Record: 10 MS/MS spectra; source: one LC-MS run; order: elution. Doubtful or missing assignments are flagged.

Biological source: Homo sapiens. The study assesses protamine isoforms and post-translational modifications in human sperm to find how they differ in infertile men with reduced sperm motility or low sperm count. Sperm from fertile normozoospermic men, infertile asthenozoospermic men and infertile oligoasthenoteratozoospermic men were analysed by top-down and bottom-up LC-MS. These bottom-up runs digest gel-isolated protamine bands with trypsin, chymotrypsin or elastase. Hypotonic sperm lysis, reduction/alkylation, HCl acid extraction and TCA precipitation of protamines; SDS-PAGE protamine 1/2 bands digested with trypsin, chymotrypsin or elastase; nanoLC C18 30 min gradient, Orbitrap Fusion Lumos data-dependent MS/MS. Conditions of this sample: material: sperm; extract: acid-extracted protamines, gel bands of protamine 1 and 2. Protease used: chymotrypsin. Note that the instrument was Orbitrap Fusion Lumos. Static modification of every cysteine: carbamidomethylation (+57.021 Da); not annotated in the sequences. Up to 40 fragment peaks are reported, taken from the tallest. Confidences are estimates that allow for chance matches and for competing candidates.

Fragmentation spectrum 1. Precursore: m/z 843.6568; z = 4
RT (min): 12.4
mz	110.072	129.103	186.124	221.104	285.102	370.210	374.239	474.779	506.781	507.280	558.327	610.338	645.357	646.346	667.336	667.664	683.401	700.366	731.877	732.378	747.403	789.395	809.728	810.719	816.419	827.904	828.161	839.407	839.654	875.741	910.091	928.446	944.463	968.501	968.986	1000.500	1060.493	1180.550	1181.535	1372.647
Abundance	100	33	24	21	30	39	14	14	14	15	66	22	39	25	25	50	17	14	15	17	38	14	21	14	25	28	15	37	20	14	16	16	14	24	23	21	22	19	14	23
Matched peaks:
- y(4)+, 374.239
- y(6)+ +PS, 558.327
- y(7)+ +S, 645.357
- y(9)+ +GN, 816.419
- y(11)+ +DQ(deam), 1060.493
- y(14)+ +PSQ, 1372.647
- y(24)++, 1180.550
- y(26)+++ +HK, 875.741
- b(2)+ +HM(ox), 285.102
- b(5)+ +IVI, 610.338
- b(6)+ +H, 747.403
- b(8)++ +HK, 506.781
- b(13)++, 731.877
- b(18)++, 1000.500
- b(18)+++, 667.336
- b(22)+++, 809.728
- y(10)-NH3+, 928.446
- b(2)-CH4SO+, 221.104
- b(6)-CH4SO+, 683.401
- parent-NH3++++, 839.407
- KG internal, 186.124
- PSGK internal, 370.210
- imm H, 110.072
- b(8)++ 13C, 507.280
- b(13)++ 13C, 732.378
- parent-NH3++++ 13C, 839.654
Peptide call: HM(ox)IVIHHKGGQAHHGTQNPSQDQ(deam)GNSPSGKGL (confidence 0.60); alternatively HM(ox)IVIHHKGGQAHHGTQNPSQDQGN(deam)SPSGKGL (confidence 0.15); alternatively H(ox)MIVIHHKGGQAHHGTQNPSQDQ(deam)GNSPSGKGL (confidence 0.05)
The peaks do not settle the modification site.
Protein's organism: Homo sapiens

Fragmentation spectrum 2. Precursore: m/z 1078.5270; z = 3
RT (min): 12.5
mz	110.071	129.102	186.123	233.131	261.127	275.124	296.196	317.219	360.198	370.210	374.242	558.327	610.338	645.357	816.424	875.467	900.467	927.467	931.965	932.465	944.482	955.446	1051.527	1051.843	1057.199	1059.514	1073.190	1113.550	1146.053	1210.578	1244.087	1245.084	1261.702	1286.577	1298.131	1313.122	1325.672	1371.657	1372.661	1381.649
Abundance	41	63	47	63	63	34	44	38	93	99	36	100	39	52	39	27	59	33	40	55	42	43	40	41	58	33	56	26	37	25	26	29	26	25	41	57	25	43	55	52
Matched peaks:
- y(3)+ +KGL, 317.219
- y(4)+ +G, 374.242
- y(6)+ +PS, 558.327
- y(7)+ +S, 645.357
- y(9)+ +GN, 816.424
- y(10)+ +Q, 944.482
- y(11)+ +D, 1059.514
- y(14)+ +PSQ, 1371.657
- y(25)++, 1244.087
- b(2)+ +M(ox)I, 261.127
- b(3)+ +V, 360.198
- b(5)+ +IH, 610.338
- b(12)+, 1325.672
- b(17)++, 931.965
- y(10)-NH3+, 927.467
- y(27)-NH3++, 1372.661
- b(3)-CH4SO+, 296.196
- b(12)-CH4SO+, 1261.702
- a(2)+, 233.131
- parent-CH4SO+++, 1057.199
- KG internal, 186.123
- HH internal, 275.124
- PSGK internal, 370.210
- imm H, 110.071
- b(17)++ 13C, 932.465
Peptide call: M(ox)IVIHHKGGQAHHGTQNPSQDQGNSPSGKGL (confidence 0.90)
PTMs: oxidation on M1
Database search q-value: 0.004
Protein's organism: Homo sapiens

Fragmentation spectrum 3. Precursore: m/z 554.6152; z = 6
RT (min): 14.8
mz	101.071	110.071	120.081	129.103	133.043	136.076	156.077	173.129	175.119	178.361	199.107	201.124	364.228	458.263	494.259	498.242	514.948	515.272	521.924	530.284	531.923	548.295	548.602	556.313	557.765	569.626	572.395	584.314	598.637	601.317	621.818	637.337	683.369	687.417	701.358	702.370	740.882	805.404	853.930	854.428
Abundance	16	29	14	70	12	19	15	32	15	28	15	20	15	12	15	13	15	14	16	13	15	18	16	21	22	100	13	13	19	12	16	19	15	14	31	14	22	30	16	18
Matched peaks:
- y(1)+ +R, 175.119
- y(5)+, 572.395
- y(6)+ +D, 687.417
- y(9)+++ +FKK, 364.228
- y(11)++ +CD, 683.369
- y(12)++ +D, 740.882
- y(12)+++, 494.259
- y(13)++ +E, 805.404
- y(14)++ +P, 853.930
- y(14)+++, 569.626
- y(15)+++ +S, 598.637
- b(2)+ +TV, 201.124
- b(4)+ +KE, 458.263
- b(11)++, 637.337
- b(12)++ +Q, 701.358
- a(2)+, 173.129
- PRTTQ internal, 584.314
- imm Q, 101.071
- imm F, 120.081
- imm C(cam), 133.043
- y(14)++ 13C, 854.428
Peptide call: TVKETVCPRTTQQSPEDCDFKKDGLVKR (confidence 0.90)
PTMs: only the fixed ones
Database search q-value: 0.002
Protein's organism: Homo sapiens

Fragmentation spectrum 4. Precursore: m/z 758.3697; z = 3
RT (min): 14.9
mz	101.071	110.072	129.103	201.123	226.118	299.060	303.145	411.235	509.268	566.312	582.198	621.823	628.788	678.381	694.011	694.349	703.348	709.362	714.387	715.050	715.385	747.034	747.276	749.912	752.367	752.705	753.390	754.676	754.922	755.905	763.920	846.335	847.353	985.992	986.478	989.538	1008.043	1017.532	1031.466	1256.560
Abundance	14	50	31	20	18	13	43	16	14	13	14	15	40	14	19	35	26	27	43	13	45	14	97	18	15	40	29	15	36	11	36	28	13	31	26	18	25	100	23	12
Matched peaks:
- y(2)+ +HF, 303.145
- y(11)+, 1256.560
- y(11)++, 628.788
- b(9)+, 1017.532
- b(9)++, 509.268
- b(18)++, 985.992
- b(14)-NH3++, 755.905
- a(9)+, 989.538
- parent-H2O+++, 752.367
- imm Q, 101.071
- imm H, 110.072
- parent-H2O+++ 13C, 752.705
Peptide call: SSLRQKTSEPQ(deam)GKVPCGEHF (confidence 0.55)

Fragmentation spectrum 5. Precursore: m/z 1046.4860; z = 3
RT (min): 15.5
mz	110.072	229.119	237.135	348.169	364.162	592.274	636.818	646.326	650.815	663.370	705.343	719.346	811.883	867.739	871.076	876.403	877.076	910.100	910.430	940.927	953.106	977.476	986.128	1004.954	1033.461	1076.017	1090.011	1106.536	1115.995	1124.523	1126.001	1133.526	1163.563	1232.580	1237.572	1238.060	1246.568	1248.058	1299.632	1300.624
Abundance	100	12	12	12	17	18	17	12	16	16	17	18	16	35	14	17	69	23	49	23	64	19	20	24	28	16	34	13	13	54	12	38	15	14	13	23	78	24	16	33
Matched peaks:
- y(5)+, 646.326
- y(22)++, 1238.060
- b(5)+, 663.370
- b(9)+, 1106.536
- b(10)+ +G, 1163.563
- b(11)+ +H, 1300.624
- b(11)++, 650.815
- b(12)++ +H, 719.346
- b(14)++ +GQ, 811.883
- b(15)++ +E, 876.403
- b(16)++ +E, 940.927
- b(17)++ +Q, 1004.954
- b(18)++ +G, 1033.461
- b(19)++ +L, 1090.011
- b(20)++ +S, 1133.526
- b(22)++ +PE, 1246.568
- y(16)-H2O++, 910.430
- b(20)-H2O++, 1124.523
- b(22)-H2O++, 1237.572
- VE internal, 229.119
- HV internal, 237.135
- PEH internal, 364.162
- PEHVE internal, 592.274
- imm H, 110.072
Peptide call: RQQLHGQEQ(deam)GHHGQEEQGLSPEHVEVY (confidence 0.60); alternatively RQQLHGQ(deam)EQGHHGQEEQGLSPEHVEVY (confidence 0.30)
The peaks do not settle the modification site.
Protein's organism: Homo sapiens

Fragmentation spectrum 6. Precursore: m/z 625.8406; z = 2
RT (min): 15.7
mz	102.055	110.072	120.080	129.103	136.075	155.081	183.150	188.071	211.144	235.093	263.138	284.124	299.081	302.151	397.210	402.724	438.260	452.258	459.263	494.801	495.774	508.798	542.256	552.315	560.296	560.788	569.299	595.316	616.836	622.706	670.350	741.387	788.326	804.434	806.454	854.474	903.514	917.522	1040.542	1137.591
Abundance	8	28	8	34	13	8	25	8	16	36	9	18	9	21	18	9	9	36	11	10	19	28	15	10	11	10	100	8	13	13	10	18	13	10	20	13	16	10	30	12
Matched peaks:
- y(2)+ +SE, 235.093
- y(5)+ +HAV, 542.256
- y(6)+ +K, 670.350
- y(7)+ +A, 741.387
- y(8)+ +L, 854.474
- y(10)+ +GE, 1040.542
- y(11)+ +P, 1137.591
- y(11)++, 569.299
- b(2)+ +LP, 211.144
- b(4)+ +GE, 397.210
- b(9)+, 917.522
- b(9)++, 459.263
- b(10)++ +V, 508.798
- b(11)++ +S, 552.315
- y(11)-H2O++, 560.296
- y(11)-NH3++, 560.788
- a(2)+, 183.150
- parent-H2O++, 616.836
- PG internal, 155.081
- PGE internal, 284.124
- imm E, 102.055
- imm H, 110.072
Peptide call: LPGELAKHAVSE (confidence 0.99)
PTMs: none
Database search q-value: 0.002

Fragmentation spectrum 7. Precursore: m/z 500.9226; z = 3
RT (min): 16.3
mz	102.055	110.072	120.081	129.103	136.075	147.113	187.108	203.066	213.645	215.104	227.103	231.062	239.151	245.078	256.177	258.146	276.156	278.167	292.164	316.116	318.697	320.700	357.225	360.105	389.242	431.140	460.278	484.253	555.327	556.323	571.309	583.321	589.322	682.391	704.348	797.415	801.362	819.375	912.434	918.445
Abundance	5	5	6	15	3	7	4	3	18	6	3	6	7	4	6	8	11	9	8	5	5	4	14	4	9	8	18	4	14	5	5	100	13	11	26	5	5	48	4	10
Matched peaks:
- y(1)+ +K, 147.113
- y(2)+ +E, 276.156
- y(3)+ +L, 389.242
- y(4)+ +A, 460.278
- y(5)+ +E, 589.322
- y(6)+ +D, 704.348
- y(7)+ +D, 819.375
- y(8)+ +V, 918.445
- b(2)+ +VR, 256.177
- b(3)+ +T, 357.225
- b(5)+ +PE, 583.321
- b(5)++, 292.164
- b(6)+ +V, 682.391
- b(7)+ +D, 797.415
- y(1)-H2O+, 129.103
- y(2)-H2O+, 258.146
- y(5)-H2O+, 571.309
- y(7)-H2O+, 801.362
- b(2)-NH3+, 239.151
- a(5)+, 555.327
- VD-CO internal, 187.108
- DD-CO internal, 203.066
- VD internal, 215.104
- PE internal, 227.103
- DD internal, 231.062
- DE internal, 245.078
- DEA internal, 316.116
- DDE internal, 360.105
- DDEA internal, 431.140
- RTPE internal, 484.253
- imm E, 102.055
Peptide call: VRTPEVDDEALEK (confidence 0.99)
PTMs: none
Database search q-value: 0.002
Protein's organism: Bos taurus

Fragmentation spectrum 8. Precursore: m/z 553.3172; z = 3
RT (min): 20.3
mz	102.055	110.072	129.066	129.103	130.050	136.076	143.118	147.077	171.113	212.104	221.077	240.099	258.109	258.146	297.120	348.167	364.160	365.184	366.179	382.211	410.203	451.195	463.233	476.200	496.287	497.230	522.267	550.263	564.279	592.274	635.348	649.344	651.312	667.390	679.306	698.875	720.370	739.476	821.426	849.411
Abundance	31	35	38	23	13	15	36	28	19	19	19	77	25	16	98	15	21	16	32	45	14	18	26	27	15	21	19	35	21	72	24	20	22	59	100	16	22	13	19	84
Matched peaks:
- y(7)+, 667.390
- b(2)+ +GI, 171.113
- b(7)+, 739.476
- b(9)++ +HD, 496.287
- a(2)+, 143.118
- imm H, 110.072
Peptide call: GIVKDIIHDPGRGAPL (confidence 0.25)

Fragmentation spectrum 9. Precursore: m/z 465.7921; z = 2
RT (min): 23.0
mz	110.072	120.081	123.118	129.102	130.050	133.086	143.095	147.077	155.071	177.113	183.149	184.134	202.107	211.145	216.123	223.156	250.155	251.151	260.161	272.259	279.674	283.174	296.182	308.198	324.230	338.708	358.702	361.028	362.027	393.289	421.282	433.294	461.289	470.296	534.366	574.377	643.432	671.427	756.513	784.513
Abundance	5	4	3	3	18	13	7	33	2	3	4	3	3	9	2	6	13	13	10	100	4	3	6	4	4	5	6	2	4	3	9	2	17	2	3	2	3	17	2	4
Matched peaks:
- y(1)+ +Q, 147.077
- y(2)+ +L, 260.161
- y(4)+ +PL, 470.296
- b(2)+ +HL, 251.151
- b(4)+ +PL, 461.289
- b(5)++ +P, 279.674
- b(6)+ +L, 671.427
- b(7)+ +L, 784.513
- y(1)-NH3+, 130.050
- a(2)+, 223.156
- a(4)+, 433.294
- a(6)+, 643.432
- a(7)+, 756.513
- PLP internal, 308.198
- LPL internal, 324.230
- LPLP internal, 421.282
- PLPLL internal, 534.366
- imm H, 110.072
Peptide call: HLPLPLLQ (confidence 0.99)
PTMs: none
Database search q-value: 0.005

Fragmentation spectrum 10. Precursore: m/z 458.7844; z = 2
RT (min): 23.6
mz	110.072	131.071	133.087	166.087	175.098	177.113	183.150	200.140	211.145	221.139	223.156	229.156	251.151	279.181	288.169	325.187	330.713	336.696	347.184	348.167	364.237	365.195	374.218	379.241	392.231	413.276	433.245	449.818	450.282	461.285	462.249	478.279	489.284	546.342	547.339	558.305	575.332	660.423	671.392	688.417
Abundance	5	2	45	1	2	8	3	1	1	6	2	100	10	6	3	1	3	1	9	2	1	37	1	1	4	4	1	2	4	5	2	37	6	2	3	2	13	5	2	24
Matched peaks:
- y(2)+ +PL, 229.156
- b(3)+ +NLH, 365.195
- b(4)+ +L, 478.279
- b(5)+ +P, 575.332
- b(5)++, 288.169
- b(6)+ +L, 688.417
- y(2)-H2O+, 211.145
- b(3)-H2O+, 347.184
- b(3)-NH3+, 348.167
- b(5)-NH3+, 558.305
- b(6)-NH3+, 671.392
- a(2)+, 200.140
- a(4)+, 450.282
- a(5)+, 547.339
- a(6)+, 660.423
- LH-CO internal, 223.156
- LH internal, 251.151
- LHL internal, 364.237
- LHLP internal, 461.285
- imm H, 110.072
Peptide call: NLHLPLPL (confidence 0.98)
PTMs: none
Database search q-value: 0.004